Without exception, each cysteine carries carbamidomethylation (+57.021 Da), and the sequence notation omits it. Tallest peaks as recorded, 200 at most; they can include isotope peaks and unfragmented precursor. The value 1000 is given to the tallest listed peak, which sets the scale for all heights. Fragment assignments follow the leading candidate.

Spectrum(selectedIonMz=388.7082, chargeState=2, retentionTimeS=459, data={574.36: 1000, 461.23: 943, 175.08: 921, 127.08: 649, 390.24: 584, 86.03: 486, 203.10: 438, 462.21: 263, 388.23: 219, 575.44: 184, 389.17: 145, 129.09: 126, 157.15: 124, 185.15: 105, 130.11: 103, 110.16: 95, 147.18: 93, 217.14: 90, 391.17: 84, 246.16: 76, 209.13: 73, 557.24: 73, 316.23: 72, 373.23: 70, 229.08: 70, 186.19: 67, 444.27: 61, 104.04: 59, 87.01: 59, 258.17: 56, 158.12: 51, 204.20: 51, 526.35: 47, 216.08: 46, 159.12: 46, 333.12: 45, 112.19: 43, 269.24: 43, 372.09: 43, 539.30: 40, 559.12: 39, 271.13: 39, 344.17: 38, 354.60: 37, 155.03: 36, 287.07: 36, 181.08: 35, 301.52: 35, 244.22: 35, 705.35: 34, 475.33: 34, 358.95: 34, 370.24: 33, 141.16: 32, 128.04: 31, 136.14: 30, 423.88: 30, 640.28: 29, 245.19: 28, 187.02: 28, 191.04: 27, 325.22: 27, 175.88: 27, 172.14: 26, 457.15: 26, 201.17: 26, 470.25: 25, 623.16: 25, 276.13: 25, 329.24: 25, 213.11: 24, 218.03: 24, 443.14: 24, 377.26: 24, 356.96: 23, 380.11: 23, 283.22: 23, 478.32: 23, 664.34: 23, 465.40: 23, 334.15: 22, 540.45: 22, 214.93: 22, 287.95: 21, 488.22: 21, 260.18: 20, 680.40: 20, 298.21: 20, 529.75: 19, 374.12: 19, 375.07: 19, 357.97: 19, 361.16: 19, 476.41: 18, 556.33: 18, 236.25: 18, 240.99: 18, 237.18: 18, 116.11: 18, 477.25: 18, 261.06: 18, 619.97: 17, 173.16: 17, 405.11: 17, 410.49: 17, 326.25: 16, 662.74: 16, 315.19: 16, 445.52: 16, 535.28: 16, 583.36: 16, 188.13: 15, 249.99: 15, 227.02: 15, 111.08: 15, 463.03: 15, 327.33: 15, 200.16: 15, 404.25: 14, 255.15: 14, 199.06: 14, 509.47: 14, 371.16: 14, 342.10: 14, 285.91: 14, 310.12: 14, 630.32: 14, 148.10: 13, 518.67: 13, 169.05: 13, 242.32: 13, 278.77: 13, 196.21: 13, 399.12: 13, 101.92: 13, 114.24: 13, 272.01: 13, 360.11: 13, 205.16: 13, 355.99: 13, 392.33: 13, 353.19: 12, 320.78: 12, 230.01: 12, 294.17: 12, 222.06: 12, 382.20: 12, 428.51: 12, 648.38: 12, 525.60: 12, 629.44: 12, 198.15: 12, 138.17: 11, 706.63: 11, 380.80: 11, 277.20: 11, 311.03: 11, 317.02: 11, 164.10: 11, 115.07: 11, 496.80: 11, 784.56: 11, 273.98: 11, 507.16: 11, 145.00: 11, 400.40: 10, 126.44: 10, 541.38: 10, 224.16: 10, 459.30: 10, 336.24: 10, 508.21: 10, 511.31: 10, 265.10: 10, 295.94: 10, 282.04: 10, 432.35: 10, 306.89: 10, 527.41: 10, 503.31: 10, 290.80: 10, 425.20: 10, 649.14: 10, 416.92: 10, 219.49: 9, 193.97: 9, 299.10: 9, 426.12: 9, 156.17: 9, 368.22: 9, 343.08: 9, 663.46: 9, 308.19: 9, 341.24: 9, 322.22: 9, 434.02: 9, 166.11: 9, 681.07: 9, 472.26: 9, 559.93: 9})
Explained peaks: 86.03 is Imm-L/I, 104.04 is Imm-M, 157.15 is y1-18, 175.08 is a2 or y1, 185.15 is b2-18, 203.10 is b2, 246.16 is y2, 333.12 is y3, 373.23 is y4-17, 374.12 is y4-17+i, 461.23 is y5, 462.21 is y5+i, 574.36 is y6, 575.44 is y6+i, 705.35 is y7
Candidate sequences: {"AMLAGSAR": "almost certain"}
Molecular formula: C31H57N11O10S; Monoisotopic mass: 775.4011 Da; Error: +1.0 ppm; Bond coverage: 5 of 7; Protein: Myozenin-3 (MYOZ3, Q8TDC0); Species: Homo sapiens; Measured neutral mass: 775.402 Da

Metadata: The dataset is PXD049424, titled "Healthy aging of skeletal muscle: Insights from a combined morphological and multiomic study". Material from Homo sapiens was analysed. Cryosections lysed in SDS buffer with sonication, reduced (TCEP), alkylated (IAA), S-Trap trypsin digestion; nano-LC C18 120 min gradient, DIA acquisition on Orbitrap with iRT standards; MaxQuant library-based LFQ. Enzymatic digestion was performed using trypsin. Acquisition: HCD on Orbitrap Fusion Lumos. Fragment tolerance: 0.5 m/z.